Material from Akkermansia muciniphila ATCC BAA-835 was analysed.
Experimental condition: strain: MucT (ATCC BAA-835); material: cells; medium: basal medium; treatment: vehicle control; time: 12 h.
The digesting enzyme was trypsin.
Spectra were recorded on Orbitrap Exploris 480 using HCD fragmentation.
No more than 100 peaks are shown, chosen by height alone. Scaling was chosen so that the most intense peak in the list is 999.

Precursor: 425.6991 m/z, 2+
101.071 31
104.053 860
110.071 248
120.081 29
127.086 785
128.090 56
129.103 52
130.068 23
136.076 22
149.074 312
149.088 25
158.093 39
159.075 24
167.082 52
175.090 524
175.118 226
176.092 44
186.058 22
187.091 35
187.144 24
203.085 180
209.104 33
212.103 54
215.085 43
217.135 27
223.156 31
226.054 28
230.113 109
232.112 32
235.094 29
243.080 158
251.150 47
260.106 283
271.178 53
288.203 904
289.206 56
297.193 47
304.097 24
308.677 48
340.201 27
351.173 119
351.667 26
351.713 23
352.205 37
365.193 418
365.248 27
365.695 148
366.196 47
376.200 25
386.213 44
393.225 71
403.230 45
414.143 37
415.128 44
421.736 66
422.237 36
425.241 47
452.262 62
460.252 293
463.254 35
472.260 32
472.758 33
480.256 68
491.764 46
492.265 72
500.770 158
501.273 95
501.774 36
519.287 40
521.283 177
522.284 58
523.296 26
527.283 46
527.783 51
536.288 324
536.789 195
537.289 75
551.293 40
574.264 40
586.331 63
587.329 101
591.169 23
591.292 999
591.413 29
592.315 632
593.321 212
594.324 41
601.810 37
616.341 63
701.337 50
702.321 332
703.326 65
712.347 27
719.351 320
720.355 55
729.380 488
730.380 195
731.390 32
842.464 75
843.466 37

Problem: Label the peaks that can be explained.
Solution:
  175.118 y1 +R
  288.203 y2 +L
  403.230 y3 +D
  460.252 y4 +G
  591.292 y5 +M
  719.351 y6 +Q
  260.106 b2 +MQ
  158.093 y1-NH3
  271.178 y2-NH3
  574.264 y5-NH3
  701.337 y6-H2O
  702.321 y6-NH3
  351.173 y6-H2O 2+
  351.667 y6-NH3 2+
  243.080 b2-NH3
  232.112 a2
  304.097 int(MGD)
  101.071 Q immonium
  104.053 M immonium
  289.206 y2 isotope
  703.326 y6-NH3 isotope
  720.355 y6 isotope

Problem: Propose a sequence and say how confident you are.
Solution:
1. MQMGDLR (near certain)
Another precursor seems to contribute: AMAGTLHAQFAR, charge 3, m/z 425.22; its peaks: b2 203.085, y3 393.225, y4 521.283, y6 729.380, y7 842.464